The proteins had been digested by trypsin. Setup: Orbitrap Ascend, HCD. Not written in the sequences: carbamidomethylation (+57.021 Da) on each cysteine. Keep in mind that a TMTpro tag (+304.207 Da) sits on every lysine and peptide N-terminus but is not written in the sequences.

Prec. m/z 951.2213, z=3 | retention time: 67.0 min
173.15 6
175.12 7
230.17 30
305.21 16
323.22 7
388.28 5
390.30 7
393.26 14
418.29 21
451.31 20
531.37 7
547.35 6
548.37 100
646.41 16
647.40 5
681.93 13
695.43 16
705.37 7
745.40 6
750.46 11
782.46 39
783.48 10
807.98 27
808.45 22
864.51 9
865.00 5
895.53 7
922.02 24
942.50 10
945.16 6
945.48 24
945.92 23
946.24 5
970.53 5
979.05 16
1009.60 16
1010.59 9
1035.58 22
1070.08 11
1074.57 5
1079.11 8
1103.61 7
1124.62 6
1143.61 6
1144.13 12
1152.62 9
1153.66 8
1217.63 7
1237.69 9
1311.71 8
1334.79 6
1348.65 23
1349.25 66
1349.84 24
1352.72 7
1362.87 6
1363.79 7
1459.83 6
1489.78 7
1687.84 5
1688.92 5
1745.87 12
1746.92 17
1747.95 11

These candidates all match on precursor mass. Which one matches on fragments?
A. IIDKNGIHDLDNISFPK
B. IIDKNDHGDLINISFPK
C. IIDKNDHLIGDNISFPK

The answer is A, IIDKNGIHDLDNISFPK.

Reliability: probable
Fragment annotation:
- 305.21: tag ion
- 390.30: a1+
- 418.29: b1+
- 451.31: y1+
- 531.37: b2+
- 548.37: y2+
- 646.41: b3+
- 681.93: b7++
- 695.43: y3+
- 745.40: y10++
- 750.46: b8++
- 782.46: y4+
- 807.98: b9++
- 864.51: b10++
- 895.53: y5+
- 922.02: b11++
- 970.53: b12-NH3++
- 979.05: b12++
- 1009.60: y6+
- 1035.58: b13++
- 1070.08: b14-H2O++
- 1079.11: b14++
- 1103.61: y14++
- 1124.62: y7+
- 1143.61: b15-H2O++
- 1144.13: b15-NH3++
- 1152.62: y15-NH3++
- 1237.69: y8+
- 1352.72: y9+
- 1362.87: b7+
- 1489.78: y10+